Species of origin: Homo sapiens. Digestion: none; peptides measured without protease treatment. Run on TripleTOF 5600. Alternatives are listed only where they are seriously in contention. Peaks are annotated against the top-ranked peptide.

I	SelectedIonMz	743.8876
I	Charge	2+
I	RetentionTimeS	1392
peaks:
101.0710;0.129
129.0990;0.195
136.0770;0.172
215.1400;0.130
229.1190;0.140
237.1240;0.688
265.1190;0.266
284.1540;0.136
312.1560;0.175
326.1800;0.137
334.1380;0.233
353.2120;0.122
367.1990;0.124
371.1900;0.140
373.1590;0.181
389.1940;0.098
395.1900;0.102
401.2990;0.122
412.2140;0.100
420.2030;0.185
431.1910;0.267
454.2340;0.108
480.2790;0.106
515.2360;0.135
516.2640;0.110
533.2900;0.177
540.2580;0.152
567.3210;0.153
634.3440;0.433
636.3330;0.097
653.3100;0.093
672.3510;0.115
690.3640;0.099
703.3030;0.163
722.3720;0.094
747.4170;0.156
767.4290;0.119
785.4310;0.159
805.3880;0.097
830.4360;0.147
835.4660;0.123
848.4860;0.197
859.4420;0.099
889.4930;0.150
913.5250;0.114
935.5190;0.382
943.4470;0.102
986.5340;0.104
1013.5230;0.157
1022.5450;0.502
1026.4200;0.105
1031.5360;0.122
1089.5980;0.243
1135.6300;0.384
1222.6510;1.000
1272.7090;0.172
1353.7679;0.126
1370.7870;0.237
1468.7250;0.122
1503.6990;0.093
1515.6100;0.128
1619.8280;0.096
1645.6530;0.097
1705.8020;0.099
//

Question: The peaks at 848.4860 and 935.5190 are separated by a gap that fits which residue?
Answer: For a gap of 87.0330, the match is serine (S), with residue mass 87.0320.

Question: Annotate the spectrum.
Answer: y4 420.2030; y5 533.2900; y6 634.3440; y7 747.4170; y8 848.4860; y9 935.5190; y10 1022.5450; y11 1135.6300; y12 1222.6510; b2 265.1190; y5-NH3 516.2640; b3-H2O 334.1380; a2 237.1240; internal TL 215.1400; imm Y 136.0770

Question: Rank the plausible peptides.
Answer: TYSLSSTLTLSKAD
Certainty: 99%
Alternatives: none in contention

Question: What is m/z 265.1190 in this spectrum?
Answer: Peak m/z 265.1190 -> b2: the first 2 residues (TY), charge 1+.

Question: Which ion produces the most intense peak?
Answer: m/z 1222.6510 is due to y12, that is, the last 12 residues (SLSSTLTLSKAD), charge 1+.

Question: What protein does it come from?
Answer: Immunoglobulin kappa constant (IGKC, P01834), residues 65 to 78; it is shared, with other genes numbering 1.